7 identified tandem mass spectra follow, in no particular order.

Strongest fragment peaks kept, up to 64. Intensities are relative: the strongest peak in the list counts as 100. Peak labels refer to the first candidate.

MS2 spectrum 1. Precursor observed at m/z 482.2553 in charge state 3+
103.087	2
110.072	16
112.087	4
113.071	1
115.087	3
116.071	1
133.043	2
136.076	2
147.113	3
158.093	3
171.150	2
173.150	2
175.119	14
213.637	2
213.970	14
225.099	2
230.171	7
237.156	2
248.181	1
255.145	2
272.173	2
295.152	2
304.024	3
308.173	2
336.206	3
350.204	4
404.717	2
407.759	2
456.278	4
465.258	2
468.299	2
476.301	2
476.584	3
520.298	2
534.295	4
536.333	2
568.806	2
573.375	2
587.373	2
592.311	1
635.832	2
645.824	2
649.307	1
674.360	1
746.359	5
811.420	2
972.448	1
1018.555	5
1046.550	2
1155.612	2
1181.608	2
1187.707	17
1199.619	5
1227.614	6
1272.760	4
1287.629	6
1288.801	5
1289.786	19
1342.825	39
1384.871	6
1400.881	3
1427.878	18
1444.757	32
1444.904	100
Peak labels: 175.119 [y1]; 649.307 [y5]; 746.359 [y6]; 972.448 [y8]; 237.156 [b2^2]; 350.204 [b4^2]; 1046.550 [b7]; 592.311 [b8^2]; 158.093 [y1-17]; 456.278 [b2-17]; 1018.555 [a7]; 476.584 [p-17^3]; 1444.757 [p]; 110.072 [Imm-H]; 112.087 [Imm-R-17]; 136.076 [Imm-Y]; 230.171 [whole tag]
Sequences that fit:
#1 [+229.1629]-SRPEPSYHSR (confidence 0.90)
Calculated monoisotopic mass: 1443.7422 Da
Precursor error: +1.3 ppm
Backbone bonds with an ion: 6 of 9
Stretches of unproven order: S1-R2, P3-E4, S6-Y7

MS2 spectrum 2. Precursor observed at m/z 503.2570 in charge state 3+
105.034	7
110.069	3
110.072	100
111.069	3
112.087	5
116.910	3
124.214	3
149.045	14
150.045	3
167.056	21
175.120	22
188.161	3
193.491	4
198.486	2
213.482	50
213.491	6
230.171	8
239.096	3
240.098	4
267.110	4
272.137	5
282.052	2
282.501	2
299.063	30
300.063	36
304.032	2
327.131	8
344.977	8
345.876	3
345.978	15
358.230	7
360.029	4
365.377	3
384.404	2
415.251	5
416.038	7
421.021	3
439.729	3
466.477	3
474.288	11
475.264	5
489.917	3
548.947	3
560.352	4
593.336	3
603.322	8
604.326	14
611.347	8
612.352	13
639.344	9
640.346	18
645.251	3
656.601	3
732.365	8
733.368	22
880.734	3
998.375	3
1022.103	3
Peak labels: 175.120 [y1]; 475.264 [y4]; 603.322 [y5]; 732.365 [y6]; 358.230 [b1]; 415.251 [b2]; 639.344 [b4]; 272.137 [y2-17]; 474.288 [a3]; 611.347 [a4]; 110.072 [Imm-H]; 112.087 [Imm-R-17]; 230.171 [whole tag]
Sequences that fit:
#1 [+229.1629]-QGSHHEQSVNR (confidence 0.99)
Calculated monoisotopic mass: 1506.7490 Da
Precursor error: +0.1 ppm
Backbone bonds with an ion: 7 of 10
Stretches of unproven order: S3-H4, S8-N10

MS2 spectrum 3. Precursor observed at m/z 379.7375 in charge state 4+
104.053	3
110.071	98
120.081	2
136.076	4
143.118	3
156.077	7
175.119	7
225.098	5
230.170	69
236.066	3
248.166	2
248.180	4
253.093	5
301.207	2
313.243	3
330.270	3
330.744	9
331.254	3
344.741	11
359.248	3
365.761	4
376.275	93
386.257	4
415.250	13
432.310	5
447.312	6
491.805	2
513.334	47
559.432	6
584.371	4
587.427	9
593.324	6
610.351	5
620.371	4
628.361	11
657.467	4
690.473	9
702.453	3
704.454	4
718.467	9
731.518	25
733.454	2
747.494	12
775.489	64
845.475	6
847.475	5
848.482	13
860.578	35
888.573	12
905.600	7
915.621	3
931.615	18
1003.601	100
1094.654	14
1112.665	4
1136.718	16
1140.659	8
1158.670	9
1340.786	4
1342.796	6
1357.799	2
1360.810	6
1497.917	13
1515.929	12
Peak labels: 376.275 [y1]; 513.334 [y2]; 628.361 [y3]; 587.427 [b1]; 718.467 [b2]; 775.489 [b3]; 888.573 [b4]; 1003.601 [b5]; 1140.659 [b6]; 359.248 [y1-17]; 610.351 [y3-18]; 559.432 [a1]; 690.473 [a2]; 747.494 [a3]; 860.578 [a4]; 1112.665 [a6]; 1515.929 [p]; 225.098 [internal-DH-28]; 253.093 [internal-DH]; 104.053 [Imm-M]; 110.071 [Imm-H]; 230.170 [whole tag]
Sequences that fit:
#1 [+229.1629]-K[+229.1629]MGIDHK[+229.1629] (confidence 0.99)
Calculated monoisotopic mass: 1514.9212 Da
Precursor error: -0.2 ppm
Backbone bonds with an ion: 6 of 6
Stretches of unproven order: none

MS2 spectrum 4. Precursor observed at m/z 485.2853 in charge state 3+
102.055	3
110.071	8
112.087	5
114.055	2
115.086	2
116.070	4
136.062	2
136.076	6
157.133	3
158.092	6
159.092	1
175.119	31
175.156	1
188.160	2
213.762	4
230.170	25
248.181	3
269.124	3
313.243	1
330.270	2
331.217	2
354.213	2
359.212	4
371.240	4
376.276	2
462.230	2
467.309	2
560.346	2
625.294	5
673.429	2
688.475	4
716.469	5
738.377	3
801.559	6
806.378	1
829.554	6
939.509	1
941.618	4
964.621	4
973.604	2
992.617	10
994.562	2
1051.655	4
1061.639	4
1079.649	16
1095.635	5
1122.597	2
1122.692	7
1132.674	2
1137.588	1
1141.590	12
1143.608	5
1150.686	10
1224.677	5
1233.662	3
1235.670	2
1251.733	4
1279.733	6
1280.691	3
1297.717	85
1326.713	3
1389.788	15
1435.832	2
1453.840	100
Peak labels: 175.119 [y1]; 462.230 [y4]; 625.294 [y5]; 738.377 [y6]; 1095.635 [y7]; 359.212 [b1]; 716.469 [b2]; 829.554 [b3]; 992.617 [b4]; 1079.649 [b5]; 1150.686 [b6]; 1279.733 [b7]; 158.092 [y1-17]; 1061.639 [b5-18]; 1132.674 [b6-18]; 331.217 [a1]; 688.475 [a2]; 801.559 [a3]; 964.621 [a4]; 1051.655 [a5]; 1122.692 [a6]; 1251.733 [a7]; 1453.840 [p]; 102.055 [Imm-E]; 112.087 [Imm-R-17]; 136.076 [Imm-Y]; 230.170 [whole tag]
Sequences that fit:
#1 [+229.1629]-EK[+229.1629]IYSAER (confidence 0.99)
Calculated monoisotopic mass: 1452.8342 Da
Precursor error: -0.1 ppm
Backbone bonds with an ion: 7 of 7
Stretches of unproven order: none

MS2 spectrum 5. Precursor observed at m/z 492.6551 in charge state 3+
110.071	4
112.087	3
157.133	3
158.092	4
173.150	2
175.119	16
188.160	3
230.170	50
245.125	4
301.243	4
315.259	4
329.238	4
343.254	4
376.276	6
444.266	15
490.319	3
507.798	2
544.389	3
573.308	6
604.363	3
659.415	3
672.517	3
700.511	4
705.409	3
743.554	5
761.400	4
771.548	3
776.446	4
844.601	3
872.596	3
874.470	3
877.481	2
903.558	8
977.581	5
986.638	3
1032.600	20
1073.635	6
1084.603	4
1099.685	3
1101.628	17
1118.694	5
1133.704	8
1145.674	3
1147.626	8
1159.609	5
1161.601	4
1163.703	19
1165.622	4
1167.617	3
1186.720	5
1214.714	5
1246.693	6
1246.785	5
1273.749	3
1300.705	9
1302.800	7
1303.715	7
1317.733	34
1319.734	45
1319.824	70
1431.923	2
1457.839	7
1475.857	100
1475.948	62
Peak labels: 376.276 [y1]; 490.319 [y2]; 604.363 [y3]; 705.409 [y4]; 776.446 [y5]; 1133.704 [y6]; 343.254 [b1]; 700.511 [b2]; 771.548 [b3]; 872.596 [b4]; 986.638 [b5]; 315.259 [a1]; 672.517 [a2]; 743.554 [a3]; 844.601 [a4]; 1475.948 [p]; 230.170 [whole tag]
Sequences that fit:
#1 [+229.1629]-IK[+229.1629]ATNNK[+229.1629] (confidence 0.90)
Calculated monoisotopic mass: 1474.9440 Da
Precursor error: -0.4 ppm
Backbone bonds with an ion: 6 of 6
Stretches of unproven order: none

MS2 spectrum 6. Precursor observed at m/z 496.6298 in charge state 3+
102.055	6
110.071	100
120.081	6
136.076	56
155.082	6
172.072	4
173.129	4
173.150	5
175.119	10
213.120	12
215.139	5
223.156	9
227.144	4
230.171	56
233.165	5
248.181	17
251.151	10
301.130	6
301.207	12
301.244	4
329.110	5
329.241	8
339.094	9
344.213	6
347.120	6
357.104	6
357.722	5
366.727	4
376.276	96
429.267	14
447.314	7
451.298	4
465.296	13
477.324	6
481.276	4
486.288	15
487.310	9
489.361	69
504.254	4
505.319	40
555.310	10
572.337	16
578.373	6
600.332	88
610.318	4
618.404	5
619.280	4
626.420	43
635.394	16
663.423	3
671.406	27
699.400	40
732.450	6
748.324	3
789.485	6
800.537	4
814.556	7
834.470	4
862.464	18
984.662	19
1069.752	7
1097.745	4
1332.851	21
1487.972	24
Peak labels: 376.276 [y1]; 489.361 [y2]; 626.420 [y3]; 789.485 [y4]; 301.207 [b1]; 429.267 [b2]; 486.288 [b3]; 600.332 [b4]; 699.400 [b5]; 862.464 [b6]; 572.337 [a4]; 671.406 [a5]; 834.470 [a6]; 172.072 [internal-GN]; 223.156 [internal-HL-28]; 251.151 [internal-HL]; 301.130 [internal-YH]; 110.071 [Imm-H]; 136.076 [Imm-Y]; 230.171 [whole tag]
Sequences that fit:
#1 [+229.1629]-AQGNVYHLK[+229.1629] (confidence 0.99)
Calculated monoisotopic mass: 1486.8662 Da
Precursor error: +0.9 ppm
Backbone bonds with an ion: 8 of 8
Stretches of unproven order: none

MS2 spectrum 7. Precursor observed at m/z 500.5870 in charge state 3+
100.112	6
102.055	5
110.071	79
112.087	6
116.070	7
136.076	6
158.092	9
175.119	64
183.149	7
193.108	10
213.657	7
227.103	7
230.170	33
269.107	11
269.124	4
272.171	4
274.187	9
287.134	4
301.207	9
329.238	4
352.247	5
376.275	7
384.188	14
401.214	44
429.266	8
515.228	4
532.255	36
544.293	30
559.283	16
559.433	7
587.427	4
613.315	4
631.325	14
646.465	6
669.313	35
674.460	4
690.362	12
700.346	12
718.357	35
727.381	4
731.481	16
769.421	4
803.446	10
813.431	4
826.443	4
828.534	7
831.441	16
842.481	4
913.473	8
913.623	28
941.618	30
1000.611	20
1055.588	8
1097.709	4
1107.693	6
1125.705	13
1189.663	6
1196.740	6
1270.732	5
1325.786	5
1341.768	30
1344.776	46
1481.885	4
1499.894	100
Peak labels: 175.119 [y1]; 401.214 [y3]; 532.255 [y4]; 669.313 [y5]; 301.207 [b1]; 429.266 [b2]; 544.293 [b3]; 631.325 [b4]; 718.357 [b5]; 831.441 [b6]; 158.092 [y1-17]; 287.134 [y2-17]; 384.188 [y3-17]; 515.228 [y4-17]; 613.315 [b4-18]; 700.346 [b5-18]; 813.431 [b6-18]; 690.362 [a5]; 803.446 [a6]; 227.103 [internal-PE]; 269.107 [internal-HM]; 102.055 [Imm-E]; 110.071 [Imm-H]; 112.087 [Imm-R-17]; 230.170 [whole tag]
Sequences that fit:
#1 [+229.1629]-AQDSSLHMPER (confidence 0.99)
Calculated monoisotopic mass: 1498.7401 Da
Precursor error: -0.6 ppm
Backbone bonds with an ion: 9 of 10
Stretches of unproven order: P9-E10

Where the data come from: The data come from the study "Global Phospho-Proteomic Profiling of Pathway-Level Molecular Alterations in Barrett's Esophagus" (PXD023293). The sample under study is from Homo sapiens. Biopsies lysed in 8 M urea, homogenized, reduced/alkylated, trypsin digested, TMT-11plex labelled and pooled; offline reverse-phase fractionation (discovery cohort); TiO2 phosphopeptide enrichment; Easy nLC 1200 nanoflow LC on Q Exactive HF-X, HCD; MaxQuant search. The digest was prepared with trypsin. Which instrument? Q Exactive HF-X. The software merged each recognised isotope cluster into one peak at charge 1.